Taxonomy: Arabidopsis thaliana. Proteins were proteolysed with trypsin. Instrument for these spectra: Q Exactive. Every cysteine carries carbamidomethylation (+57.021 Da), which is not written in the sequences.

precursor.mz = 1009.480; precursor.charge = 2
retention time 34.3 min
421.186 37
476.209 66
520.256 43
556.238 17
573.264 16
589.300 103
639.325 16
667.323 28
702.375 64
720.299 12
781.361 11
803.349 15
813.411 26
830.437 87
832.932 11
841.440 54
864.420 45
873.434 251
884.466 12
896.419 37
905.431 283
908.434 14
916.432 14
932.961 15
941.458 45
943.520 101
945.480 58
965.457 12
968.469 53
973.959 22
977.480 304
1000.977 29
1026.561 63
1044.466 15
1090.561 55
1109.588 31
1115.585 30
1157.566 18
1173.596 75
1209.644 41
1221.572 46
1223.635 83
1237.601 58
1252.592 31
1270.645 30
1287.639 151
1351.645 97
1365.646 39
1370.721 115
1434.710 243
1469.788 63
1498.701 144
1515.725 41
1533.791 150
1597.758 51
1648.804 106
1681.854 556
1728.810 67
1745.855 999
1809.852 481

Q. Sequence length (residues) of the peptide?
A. The peptide has 17 residues.

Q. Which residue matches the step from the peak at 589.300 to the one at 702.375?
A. The interval measures 113.075 and matches leucine or isoleucine (L/I), residue mass 113.084.

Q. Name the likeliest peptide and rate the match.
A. AHPDVFNM[Oxidation]M[Oxidation]LQILEDGR
ID confidence: 0.99

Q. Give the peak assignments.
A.
* 421.186 = b4+
* 476.209 = y4+
* 520.256 = b5+
* 573.264 = int(PDVFN)
* 589.300 = y5+
* 639.325 = a6+
* 667.323 = b6+
* 702.375 = y6+
* 720.299 = int(PDVFNM[Oxidation])
* 781.361 = b7+
* 813.411 = y7-NH3+
* 830.437 = y7+
* 873.434 = y15-CH4SO++
* 896.419 = y15-H2O++
* 905.431 = y15++
* 943.520 = y8+
* 965.457 = y16-NH3++
* 973.959 = y16++
* 977.480 = p-CH4SO++
* 1000.977 = p-NH3++
* 1026.561 = y9-CH4SO+
* 1090.561 = y9+
* 1173.596 = y10-CH4SO+
* 1237.601 = y10+
* 1287.639 = y11-CH4SO+
* 1351.645 = y11+
* 1434.710 = y12-CH4SO+
* 1498.701 = y12+
* 1597.758 = y13+
* 1648.804 = y14-CH4SO+
* 1745.855 = y15-CH4SO+
* 1809.852 = y15+

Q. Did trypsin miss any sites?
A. No, none.